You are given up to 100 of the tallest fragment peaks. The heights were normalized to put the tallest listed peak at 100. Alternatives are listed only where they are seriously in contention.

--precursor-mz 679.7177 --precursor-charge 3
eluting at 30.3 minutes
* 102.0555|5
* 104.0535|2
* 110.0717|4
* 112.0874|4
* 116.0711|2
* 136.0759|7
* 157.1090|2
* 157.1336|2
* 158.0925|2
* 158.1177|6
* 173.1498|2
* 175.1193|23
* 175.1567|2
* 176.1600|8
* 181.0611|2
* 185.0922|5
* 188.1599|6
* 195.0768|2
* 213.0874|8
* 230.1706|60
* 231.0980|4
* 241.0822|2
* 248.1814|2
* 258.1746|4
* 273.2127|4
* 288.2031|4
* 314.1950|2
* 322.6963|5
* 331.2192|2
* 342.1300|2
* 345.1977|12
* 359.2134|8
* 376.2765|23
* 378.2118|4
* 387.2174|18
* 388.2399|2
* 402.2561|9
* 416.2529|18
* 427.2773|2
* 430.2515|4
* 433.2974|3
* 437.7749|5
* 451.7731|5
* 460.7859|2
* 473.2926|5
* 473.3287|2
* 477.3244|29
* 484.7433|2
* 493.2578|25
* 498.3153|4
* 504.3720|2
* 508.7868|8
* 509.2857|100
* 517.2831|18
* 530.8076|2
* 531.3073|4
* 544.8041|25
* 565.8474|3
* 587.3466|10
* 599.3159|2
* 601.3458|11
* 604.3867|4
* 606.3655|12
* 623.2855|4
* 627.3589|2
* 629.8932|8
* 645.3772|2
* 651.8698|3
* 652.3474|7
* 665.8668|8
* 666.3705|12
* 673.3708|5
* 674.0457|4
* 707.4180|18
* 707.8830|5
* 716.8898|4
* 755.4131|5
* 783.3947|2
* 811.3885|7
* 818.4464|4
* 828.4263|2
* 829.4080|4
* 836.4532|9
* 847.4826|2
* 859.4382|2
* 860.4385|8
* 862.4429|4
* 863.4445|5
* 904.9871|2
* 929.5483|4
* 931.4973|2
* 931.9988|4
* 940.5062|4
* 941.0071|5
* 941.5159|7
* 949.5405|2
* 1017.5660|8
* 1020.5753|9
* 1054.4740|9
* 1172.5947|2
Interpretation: [TMT6plex]-DK[TMT6plex]EADALETETK[TMT6plex]
Match confidence: 99%
Molecular formula: C79[13C]12H152N17[15N]3O31 | Calculated mass: 2036.1246 Da | Matched intensity: 50% | Backbone bonds with an ion: 10 of 11 | Protein: Pleckstrin homology-like domain family B member 1 (Phldb1, Q6PDH0) | Protein positions: 797-808 | Species: Mus musculus
Explained peaks:
mz,ion
376.2765,y1
477.3244,y2
606.3655,y3
707.4180,y4
836.4532,y5
949.5405,y6
1020.5753,y7
345.1977,b1
416.2529,b3^2
451.7731,b4^2
1017.5660,b5
509.2857,b5^2
544.8041,b6^2
601.3458,b7^2
665.8668,b8^2
818.4464,y5-H2O
707.8830,b9-NH3^2
674.0457,parent-NH3^3
673.3708,int K[TMT6plex]EAD
102.0555,imm. E
230.1706,cleaved tag
666.3705,b8^2 iso1

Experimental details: The material is from Mus musculus. Sample details: strain: C57BL/6 background; material: tibialis anterior muscle; health: mixed: healthy and Duchenne muscular dystrophy models; time: 80 weeks of age; multiplexed genotypes: wild type, mdx, mdx52 (3 mice each); fraction: IEF fraction 28. Proteins were subjected to digestion with trypsin. The spectra come from Q Exactive, and fragmentation was by HCD.